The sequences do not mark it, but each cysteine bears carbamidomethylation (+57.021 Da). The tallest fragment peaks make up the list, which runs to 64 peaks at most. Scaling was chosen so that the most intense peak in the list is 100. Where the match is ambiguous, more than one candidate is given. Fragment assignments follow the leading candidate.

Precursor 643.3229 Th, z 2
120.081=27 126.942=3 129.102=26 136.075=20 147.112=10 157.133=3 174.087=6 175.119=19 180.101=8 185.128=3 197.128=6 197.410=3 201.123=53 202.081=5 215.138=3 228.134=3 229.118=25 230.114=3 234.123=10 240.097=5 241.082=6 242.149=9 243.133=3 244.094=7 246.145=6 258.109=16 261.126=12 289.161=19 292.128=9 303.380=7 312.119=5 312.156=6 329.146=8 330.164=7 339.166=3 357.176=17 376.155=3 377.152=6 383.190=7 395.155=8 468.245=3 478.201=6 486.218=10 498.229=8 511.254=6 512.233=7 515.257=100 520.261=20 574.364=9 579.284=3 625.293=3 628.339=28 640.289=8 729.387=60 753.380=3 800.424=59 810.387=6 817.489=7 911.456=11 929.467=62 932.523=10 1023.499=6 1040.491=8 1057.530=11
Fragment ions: 175.119 -> y1 +R | 289.161 -> y2 +N | 515.257 -> y4 +PE | 628.339 -> y5 +L | 729.387 -> y6 +T | 800.424 -> y7 +A | 929.467 -> y8 +E | 1057.530 -> y9 +Q | 229.118 -> b2 +DL | 357.176 -> b3 +Q | 486.218 -> b4 +E | 498.229 -> y4-NH3 | 911.456 -> y8-H2O | 1040.491 -> y9-NH3 | 520.261 -> y9-H2O^2 | 339.166 -> b3-H2O | 640.289 -> b6-H2O | 753.380 -> b7-H2O | 201.123 -> a2 | 197.128 -> int. TL-H2O | 215.138 -> int. TL | 230.114 -> int. QE-CO | 240.097 -> int. QE-H2O | 242.149 -> int. LQ | 244.094 -> int. EN | 258.109 -> int. QE | 329.146 -> int. QEA
Candidate peptides:
  DLQEATLPENR | 99%
Mods: none
Formula: C53H88N16O21
Monoisotopic mass: 1284.6310 Da
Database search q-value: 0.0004
Species: Stylophora pistillata
Order taken from the database: D1-L2, P8-E9

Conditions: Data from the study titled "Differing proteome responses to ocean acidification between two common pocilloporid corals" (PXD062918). Sample from Stylophora pistillata. Sample details: material: whole body tissue; treatment: seawater pCO2 ~940 ppm; time: 62 days; medium: seawater at 28 C; method: Q Exactive HF, label-free. Digestion was done with trypsin. The fragments were produced by HCD.